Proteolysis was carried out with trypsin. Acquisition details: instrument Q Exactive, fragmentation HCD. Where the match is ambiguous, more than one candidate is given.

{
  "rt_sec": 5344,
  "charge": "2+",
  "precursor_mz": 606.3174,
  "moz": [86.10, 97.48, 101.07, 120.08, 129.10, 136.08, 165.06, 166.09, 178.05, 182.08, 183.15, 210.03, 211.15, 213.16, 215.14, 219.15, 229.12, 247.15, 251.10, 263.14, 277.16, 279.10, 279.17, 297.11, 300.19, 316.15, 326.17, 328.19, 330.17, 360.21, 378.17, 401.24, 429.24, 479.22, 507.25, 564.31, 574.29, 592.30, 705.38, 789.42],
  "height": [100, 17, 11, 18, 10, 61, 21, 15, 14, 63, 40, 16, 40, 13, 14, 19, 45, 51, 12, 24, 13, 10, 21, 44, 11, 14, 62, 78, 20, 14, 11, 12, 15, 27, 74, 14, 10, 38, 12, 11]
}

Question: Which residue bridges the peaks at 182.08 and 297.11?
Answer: A residue mass of 115.03, that of aspartate (D), matches the observed gap of 115.03.

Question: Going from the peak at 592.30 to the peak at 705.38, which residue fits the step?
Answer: They sit 113.08 apart, and that matches leucine or isoleucine (L/I) (residue mass 113.08).

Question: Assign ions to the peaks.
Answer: 182.08 (y1 +Y); 297.11 (y2 +D); 507.25 (y4 +PL); 215.14 (b2 +IT); 330.17 (b3 +D); 429.24 (b4 +V); 592.30 (b5 +Y); 705.38 (b6 +I); 279.10 (y2-18); 574.29 (b5-18); 401.24 (a4); 564.31 (a5); 183.15 (IP-28 internal); 211.15 (IP internal); 229.12 (LD internal); 263.14 (VY internal); 277.16 (YI internal); 316.15 (TDV internal); 326.17 (PLD internal); 378.17 (DVY internal); 479.22 (TDVY internal); 86.10 (immonium L/I); 136.08 (immonium Y)

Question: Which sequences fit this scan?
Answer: ITDVYIPLDY
Estimated confidence: secure, 99%
Could also be: -

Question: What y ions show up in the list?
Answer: y1, y2 and y4.